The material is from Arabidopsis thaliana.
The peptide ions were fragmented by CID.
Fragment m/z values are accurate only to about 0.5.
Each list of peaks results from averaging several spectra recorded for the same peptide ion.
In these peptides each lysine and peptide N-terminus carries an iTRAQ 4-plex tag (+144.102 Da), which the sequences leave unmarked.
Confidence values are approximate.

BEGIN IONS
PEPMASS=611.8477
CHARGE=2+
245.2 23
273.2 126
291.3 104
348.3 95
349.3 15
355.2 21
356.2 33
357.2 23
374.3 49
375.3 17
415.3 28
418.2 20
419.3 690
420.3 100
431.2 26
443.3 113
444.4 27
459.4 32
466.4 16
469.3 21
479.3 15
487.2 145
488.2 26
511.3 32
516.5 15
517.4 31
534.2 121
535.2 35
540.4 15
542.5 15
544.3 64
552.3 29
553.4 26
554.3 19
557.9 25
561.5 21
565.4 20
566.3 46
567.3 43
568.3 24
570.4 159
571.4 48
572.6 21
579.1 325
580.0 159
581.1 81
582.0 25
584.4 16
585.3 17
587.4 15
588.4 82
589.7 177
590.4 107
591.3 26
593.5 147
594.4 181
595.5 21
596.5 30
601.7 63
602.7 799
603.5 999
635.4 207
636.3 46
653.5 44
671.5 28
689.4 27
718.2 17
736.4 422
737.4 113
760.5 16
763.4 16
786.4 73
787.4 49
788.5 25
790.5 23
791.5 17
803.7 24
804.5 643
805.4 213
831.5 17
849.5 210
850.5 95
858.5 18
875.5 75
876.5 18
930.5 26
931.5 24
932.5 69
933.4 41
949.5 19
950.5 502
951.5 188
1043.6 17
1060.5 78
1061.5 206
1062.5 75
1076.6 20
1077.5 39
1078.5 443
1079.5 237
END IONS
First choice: QTLTTDAGK (very strong, 99%)
Molecular formula: C46[13C]6H91N13[15N]2O18
Explained intensity: 54%
Cleavages seen: 8 of 8
Source protein: Monodehydroascorbate reductase, chloroplastic/mitochondrial (MDAR5, P92947)
Species: Arabidopsis thaliana
Stretches of unproven order: none
Fragment assignments:
ion	m/z
y1	291.3
y2	348.3
y3	419.3
y4	534.2
y5	635.4
y6	736.4
y7	849.5
y8	950.5
b1	273.2
b2	374.3
b3	487.2
b4	588.4
b5	689.4
b6	804.5
b7	875.5
b8	932.5
b2-H2O	356.2
b3-H2O	469.3
b4-H2O	570.4
b5-H2O	671.5
b6-H2O	786.4
a1	245.2
a3	459.4
precursor-H2O²⁺	602.7
b2 13C	375.3
y3 13C	420.3
b3 13C	488.2
y4 13C	535.2
y5 13C	636.3
y6 13C	737.4
b6 13C	805.4
y7 13C	850.5
b7 13C	876.5
y8 13C	951.5